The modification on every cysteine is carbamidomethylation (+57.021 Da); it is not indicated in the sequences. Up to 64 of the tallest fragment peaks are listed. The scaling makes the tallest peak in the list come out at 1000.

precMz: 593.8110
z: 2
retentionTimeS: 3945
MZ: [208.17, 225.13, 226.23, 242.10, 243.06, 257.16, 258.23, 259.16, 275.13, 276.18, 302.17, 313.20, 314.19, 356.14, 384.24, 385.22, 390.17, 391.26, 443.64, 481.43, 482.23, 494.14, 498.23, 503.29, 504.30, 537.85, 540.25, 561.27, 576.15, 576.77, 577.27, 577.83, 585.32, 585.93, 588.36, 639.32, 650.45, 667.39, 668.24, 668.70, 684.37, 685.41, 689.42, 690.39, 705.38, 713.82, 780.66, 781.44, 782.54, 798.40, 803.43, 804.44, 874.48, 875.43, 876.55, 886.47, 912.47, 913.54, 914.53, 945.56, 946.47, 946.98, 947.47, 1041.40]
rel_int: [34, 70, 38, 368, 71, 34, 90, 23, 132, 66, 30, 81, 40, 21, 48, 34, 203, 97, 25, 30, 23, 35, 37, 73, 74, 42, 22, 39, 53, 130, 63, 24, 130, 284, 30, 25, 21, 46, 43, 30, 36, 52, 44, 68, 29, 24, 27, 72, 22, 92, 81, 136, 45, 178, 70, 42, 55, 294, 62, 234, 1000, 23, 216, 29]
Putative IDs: {"LQAANWIDQK": "secure, 99%"}
Modifications: none | Chemical formula: C53H83N15O16 | Monoisotopic mass: 1185.6142 Da | Precursor error: -5.7 ppm | Matched intensity: 30% | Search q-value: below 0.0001 | Order not shown by the fragments: L1-Q2, Q9-K10
Peak identities: 275.13 -> y2, 390.17 -> y3, 503.29 -> y4, 689.42 -> y5, 803.43 -> y6, 874.48 -> y7, 945.56 -> y8, 242.10 -> b2, 313.20 -> b3, 384.24 -> b4, 498.23 -> b5, 684.37 -> b6, 912.47 -> b8, 257.16 -> y2-H2O, 258.23 -> y2-NH3, 225.13 -> b2-NH3, 667.39 -> b6-NH3, 356.14 -> a4

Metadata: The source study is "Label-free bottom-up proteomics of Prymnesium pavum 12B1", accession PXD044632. Organism(s): Prymnesium parvum. Conditions of this sample: strain: 12B1; material: lyophilized cell pellet; extract: tryptic peptides (urea/SDS lysate). Peptides were produced with trypsin as the protease. Instrument: Orbitrap Fusion, CID. The fragment scans are low resolution (about ±0.5 m/z).